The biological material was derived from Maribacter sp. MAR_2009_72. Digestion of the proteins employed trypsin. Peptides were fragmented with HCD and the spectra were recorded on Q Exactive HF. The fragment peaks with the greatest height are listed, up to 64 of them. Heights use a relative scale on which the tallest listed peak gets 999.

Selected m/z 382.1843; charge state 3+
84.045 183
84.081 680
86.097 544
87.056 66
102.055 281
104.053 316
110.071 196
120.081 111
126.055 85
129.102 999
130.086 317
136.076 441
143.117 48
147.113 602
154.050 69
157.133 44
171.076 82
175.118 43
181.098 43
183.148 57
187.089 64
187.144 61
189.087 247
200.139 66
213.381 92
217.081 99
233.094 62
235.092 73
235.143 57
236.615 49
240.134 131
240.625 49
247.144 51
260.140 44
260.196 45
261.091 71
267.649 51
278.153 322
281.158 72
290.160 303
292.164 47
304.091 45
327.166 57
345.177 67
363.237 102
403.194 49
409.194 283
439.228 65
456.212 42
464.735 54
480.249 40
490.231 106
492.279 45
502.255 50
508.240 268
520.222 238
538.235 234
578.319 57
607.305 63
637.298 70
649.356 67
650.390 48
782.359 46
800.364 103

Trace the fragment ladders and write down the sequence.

The precursor's neutral mass is 1143.531 Da, given m/z 382.1843 and charge 3+.

y series, C-terminal end first, starting from the mass of water plus a proton (19.018):
y1 147.113: +128.095 = K
y2 278.153: +131.040 = M
y3 409.194: +131.041 = M
y4 538.235: +129.041 = E
y5 637.298: +99.063 = V
y6 800.364: +163.066 = Y
MH+ minus the last y ion: 344.17 = a gap (residues unknown)

We read the b series from the N-terminus, starting from a proton (1.007):
b2 217.081: +216.074 = a gap that could be C + L/I, or D + T, or E + S
b3 345.177: +128.096 = K
b4 508.240: +163.063 = Y
b5 607.305: +99.065 = V

The steps fix (216.074 Da)KYVEMMK, where a mass stands for residues that they leave open.

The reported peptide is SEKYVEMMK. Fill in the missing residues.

216.074 = SE (calculated 216.075)
Calculated mass 1143.530 Da; observed 1143.531 Da.

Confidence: 99%
Peak assignments: imm E-H2O = 84.045, imm K-NH3 = 84.081, imm E = 102.055, imm M = 104.053, y1-H2O = 129.102, y1-NH3 = 130.086, imm Y = 136.076, y1 = 147.113, a2 = 189.087, b2 = 217.081, int. EM-CO = 233.094, int. EM = 261.091, y2 = 278.153, int. KY = 292.164, b3-H2O = 327.166, b3 = 345.177, y3 = 409.194, y7²⁺ = 464.735, b4-H2O = 490.231, b4 = 508.240, y4-H2O = 520.222, y4 = 538.235, b5 = 607.305, y5 = 637.298, y6-H2O = 782.359, y6 = 800.364